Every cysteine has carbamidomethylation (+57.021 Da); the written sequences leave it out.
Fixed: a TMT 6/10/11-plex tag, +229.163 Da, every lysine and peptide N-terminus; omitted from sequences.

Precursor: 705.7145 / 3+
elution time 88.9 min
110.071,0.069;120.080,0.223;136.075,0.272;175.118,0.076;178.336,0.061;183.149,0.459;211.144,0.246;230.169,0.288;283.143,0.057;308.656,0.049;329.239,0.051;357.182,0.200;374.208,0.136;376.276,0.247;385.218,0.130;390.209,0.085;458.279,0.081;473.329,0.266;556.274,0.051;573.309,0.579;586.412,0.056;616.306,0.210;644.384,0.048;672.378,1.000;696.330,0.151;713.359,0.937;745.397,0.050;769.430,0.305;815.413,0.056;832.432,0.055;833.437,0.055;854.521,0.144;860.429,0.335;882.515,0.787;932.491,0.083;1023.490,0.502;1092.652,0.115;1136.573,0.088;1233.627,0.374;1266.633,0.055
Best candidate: VEDVPIPIYFPPESQR, probability 99%
PTMs: only the fixed ones
Chemical formula: C96[13C]4H152N21[15N]O28
Calculated monoisotopic mass: 2114.1251 Da
Matched intensity: 86%
Protein match: Large ribosomal subunit protein bL28m (MRPL28, Q13084)
Species: Homo sapiens
Marked peaks:
immonium F: 120.080
immonium Y: 136.075
y1: 175.118
internal PI-CO: 183.149
internal PI: 211.144
whole tag: 230.169
y5++: 308.656
b1: 329.239
y6++: 357.182
internal PIY: 374.208
y3: 390.209
b2: 458.279
b3: 573.309
y5: 616.306
a4: 644.384
b4: 672.378
y6-NH3: 696.330
y6: 713.359
b5: 769.430
a6: 854.521
y7: 860.429
b6: 882.515
y8: 1023.490
b8: 1092.652
y9: 1136.573
y10: 1233.627

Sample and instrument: Biological source: Homo sapiens. The peptides come from proteins digested with trypsin. Spectra from Orbitrap Fusion Lumos, fragmentation method HCD.